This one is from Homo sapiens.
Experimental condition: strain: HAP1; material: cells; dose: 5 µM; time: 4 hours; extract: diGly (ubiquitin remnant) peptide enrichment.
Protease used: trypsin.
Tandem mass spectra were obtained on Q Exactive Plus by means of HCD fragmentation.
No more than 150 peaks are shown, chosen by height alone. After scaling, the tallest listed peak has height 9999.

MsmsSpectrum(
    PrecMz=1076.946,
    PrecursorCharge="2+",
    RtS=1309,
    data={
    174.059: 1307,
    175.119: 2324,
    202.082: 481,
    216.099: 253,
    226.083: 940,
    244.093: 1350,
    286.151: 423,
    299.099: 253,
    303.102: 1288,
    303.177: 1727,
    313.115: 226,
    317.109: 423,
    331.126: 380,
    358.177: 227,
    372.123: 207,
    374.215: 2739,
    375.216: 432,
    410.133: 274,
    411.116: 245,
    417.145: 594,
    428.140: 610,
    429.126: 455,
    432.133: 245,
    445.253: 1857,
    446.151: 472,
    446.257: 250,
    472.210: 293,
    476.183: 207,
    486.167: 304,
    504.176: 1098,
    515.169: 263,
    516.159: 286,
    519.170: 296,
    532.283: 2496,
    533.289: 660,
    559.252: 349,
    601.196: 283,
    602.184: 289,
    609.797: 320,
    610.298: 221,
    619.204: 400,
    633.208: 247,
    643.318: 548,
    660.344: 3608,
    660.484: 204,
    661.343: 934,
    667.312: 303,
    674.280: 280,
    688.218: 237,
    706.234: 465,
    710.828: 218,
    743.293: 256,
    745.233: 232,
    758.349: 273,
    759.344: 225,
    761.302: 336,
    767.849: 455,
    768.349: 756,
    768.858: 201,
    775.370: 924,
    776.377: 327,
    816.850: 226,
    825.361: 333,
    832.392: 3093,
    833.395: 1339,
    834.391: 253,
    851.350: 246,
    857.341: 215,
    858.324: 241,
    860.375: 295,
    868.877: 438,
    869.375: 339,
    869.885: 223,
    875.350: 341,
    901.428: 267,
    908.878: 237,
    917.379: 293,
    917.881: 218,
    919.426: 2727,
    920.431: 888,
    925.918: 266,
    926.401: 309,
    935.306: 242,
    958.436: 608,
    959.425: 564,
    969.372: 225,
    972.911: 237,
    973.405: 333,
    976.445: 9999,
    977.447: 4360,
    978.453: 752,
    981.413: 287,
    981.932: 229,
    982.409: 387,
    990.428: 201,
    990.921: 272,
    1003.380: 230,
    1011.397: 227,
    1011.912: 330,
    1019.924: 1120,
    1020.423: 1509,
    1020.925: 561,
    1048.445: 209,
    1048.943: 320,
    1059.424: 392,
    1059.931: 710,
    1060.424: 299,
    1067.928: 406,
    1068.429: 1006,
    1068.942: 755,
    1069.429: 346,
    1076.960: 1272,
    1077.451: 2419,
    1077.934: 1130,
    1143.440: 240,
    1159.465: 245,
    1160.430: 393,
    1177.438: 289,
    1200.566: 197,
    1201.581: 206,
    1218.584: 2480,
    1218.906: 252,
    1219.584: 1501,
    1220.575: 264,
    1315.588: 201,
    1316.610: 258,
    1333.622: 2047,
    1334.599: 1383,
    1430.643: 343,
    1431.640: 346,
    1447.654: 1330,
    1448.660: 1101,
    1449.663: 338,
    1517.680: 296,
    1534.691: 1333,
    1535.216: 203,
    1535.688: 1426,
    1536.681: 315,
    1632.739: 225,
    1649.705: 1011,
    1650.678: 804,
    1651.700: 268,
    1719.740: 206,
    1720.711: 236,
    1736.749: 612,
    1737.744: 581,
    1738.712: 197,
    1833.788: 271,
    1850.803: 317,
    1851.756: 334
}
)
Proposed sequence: (+42.01)-MENSDSNDK(+114.04)GSGDQSAAQR
Conf.: 99%
Modifications: acetylation on the N-terminus and a diglycine remnant of ubiquitin on K9
Chemical formula: C80H129N29O39S
Explained intensity: 72%
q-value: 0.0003
Protein match: E3 ubiquitin-protein ligase RLIM (RLIM, Q9NVW2)
Residues: 1-19
Residues whose order the peaks leave open: none
Assigned peaks:
y1: 175.119
y2: 303.177
y3: 374.215
y4: 445.253
y5: 532.283
y6: 660.344
y7: 775.370
y8: 832.392
y9: 919.426
y10: 976.445
y11: 1218.584
y11(2+): 609.797
y12: 1333.622
y12(2+): 667.312
y13: 1447.654
y14: 1534.691
y14(2+): 767.849
y15: 1649.705
y15(2+): 825.361
y16: 1736.749
y16(2+): 868.877
y17: 1850.803
y18(2+): 990.428
b1: 174.059
b2: 303.102
b3: 417.145
b4: 504.176
b5: 619.204
b6: 706.234
b8: 935.306
b9: 1177.438
y2-17: 286.151
y6-17: 643.318
y7-17: 758.349
y10-18: 958.436
y10-17: 959.425
y11-18: 1200.566
y15-17(2+): 816.850
y17-17(2+): 917.379
y18-18(2+): 981.413
b4-18: 486.167
b5-18: 601.196
b5-17: 602.184
a4: 476.183
p-17(2+): 1068.429
internal-NS: 202.082
internal-QS: 216.099
internal-EN-18: 226.083
internal-EN: 244.093
internal-NSD-18: 299.099
internal-ENS-18: 313.115
internal-NSD: 317.109
internal-ENS: 331.126
internal-ENSD: 446.151
internal-SNDK(+114.04): 559.252
y3 13C: 375.216
y4 13C: 446.257
y5 13C: 533.289
y11(2+) 13C: 610.298
y6 13C: 661.343
y14(2+) 13C: 768.349
y7 13C: 776.377
y8 13C: 833.395
y8 13C2: 834.391
y16(2+) 13C: 869.375
y17-17(2+) 13C: 917.881
y9 13C: 920.431
y10 13C: 977.447
y10 13C2: 978.453
y11 13C: 1219.584
y13 13C: 1448.660
y13 13C2: 1449.663
y14 13C: 1535.688
y14 13C2: 1536.681
y16 13C: 1737.744